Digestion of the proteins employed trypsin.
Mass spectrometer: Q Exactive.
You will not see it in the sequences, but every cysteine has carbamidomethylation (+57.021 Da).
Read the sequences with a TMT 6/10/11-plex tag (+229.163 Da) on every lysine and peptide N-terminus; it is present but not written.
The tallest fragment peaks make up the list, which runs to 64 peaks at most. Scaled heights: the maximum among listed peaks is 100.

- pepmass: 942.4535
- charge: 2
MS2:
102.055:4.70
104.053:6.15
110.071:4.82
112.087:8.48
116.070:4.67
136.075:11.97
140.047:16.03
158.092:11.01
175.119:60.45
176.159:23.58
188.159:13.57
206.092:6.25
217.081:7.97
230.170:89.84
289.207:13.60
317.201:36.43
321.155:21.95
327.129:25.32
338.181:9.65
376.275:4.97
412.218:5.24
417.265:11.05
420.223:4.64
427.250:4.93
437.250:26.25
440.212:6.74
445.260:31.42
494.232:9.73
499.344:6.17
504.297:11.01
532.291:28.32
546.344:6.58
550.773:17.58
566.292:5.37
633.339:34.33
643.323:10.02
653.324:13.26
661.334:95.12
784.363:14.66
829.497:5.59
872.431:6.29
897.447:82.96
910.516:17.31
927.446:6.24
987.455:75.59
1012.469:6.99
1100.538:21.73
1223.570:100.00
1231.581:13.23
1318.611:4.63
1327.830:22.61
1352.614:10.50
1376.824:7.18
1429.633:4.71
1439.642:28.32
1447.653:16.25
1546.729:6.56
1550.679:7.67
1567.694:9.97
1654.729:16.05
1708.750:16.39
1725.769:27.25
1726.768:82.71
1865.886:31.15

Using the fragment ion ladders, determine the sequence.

The 2+ precursor at m/z 942.4535 corresponds to a neutral mass of 1882.892 Da.

y-ion ladder, read starting at the C-terminus, from H2O plus a proton (19.018):
y1 175.119: +156.101 = R
y2 338.181: +163.062 = Y
y3 437.250: +99.069 = V
y4 566.292: +129.042 = E
y5 653.324: +87.032 = S
y6 784.363: +131.039 = M
y7 897.447: +113.084 = L/I
y8 1012.469: +115.022 = D
y10 1223.570: +211.101 = a mass that would fit N + P
y11 1352.614: +129.044 = E
y12 1439.642: +87.028 = S
y13 1567.694: +128.052 = Q
Delta mass, final y ion to intact peptide (MH+): 316.21 = S with the terminal +229.16

We read the b series from the N-terminus, starting from a proton (1.007):
b1 317.201: +316.194 = S with the terminal +229.16
b2 445.260: +128.059 = Q
b3 532.291: +87.031 = S
b4 661.334: +129.043 = E
b6 872.431: +211.097 = a mass that would fit N + P
b7 987.455: +115.024 = D
b8 1100.538: +113.083 = L/I
b9 1231.581: +131.043 = M
b10 1318.611: +87.030 = S
b11 1447.653: +129.042 = E
b12 1546.729: +99.076 = V
(MH+ - H2O) less the final b ion: 319.16 = a mass that would fit R + Y

Result: SQSE<gap 211.097>DLMSEVYR, incomplete where a mass is shown. I and L are not distinguished.

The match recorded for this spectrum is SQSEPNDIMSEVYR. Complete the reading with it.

211.097 = PN (calculated 211.096)
Its calculated mass is 1882.893 Da, and the precursor gives 1882.892.

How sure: high
Labelled peaks: 175.119 -> y1; 338.181 -> y2; 437.250 -> y3; 566.292 -> y4; 653.324 -> y5; 784.363 -> y6; 897.447 -> y7; 1012.469 -> y8; 1223.570 -> y10; 1352.614 -> y11; 1439.642 -> y12; 1567.694 -> y13; 317.201 -> b1; 445.260 -> b2; 532.291 -> b3; 661.334 -> b4; 872.431 -> b6; 987.455 -> b7; 1100.538 -> b8; 1231.581 -> b9; 1318.611 -> b10; 1447.653 -> b11; 1546.729 -> b12; 158.092 -> y1-17; 321.155 -> y2-17; 420.223 -> y3-17; 1550.679 -> y13-17; 427.250 -> b2-18; 643.323 -> b4-18; 1429.633 -> b11-18; 289.207 -> a1; 417.265 -> a2; 504.297 -> a3; 633.339 -> a4; 217.081 -> int(SE); 327.129 -> int(PND); 440.212 -> int(PNDI); 102.055 -> immonium E; 104.053 -> immonium M; 112.087 -> immonium R-17; 136.075 -> immonium Y; 230.170 -> cleaved tag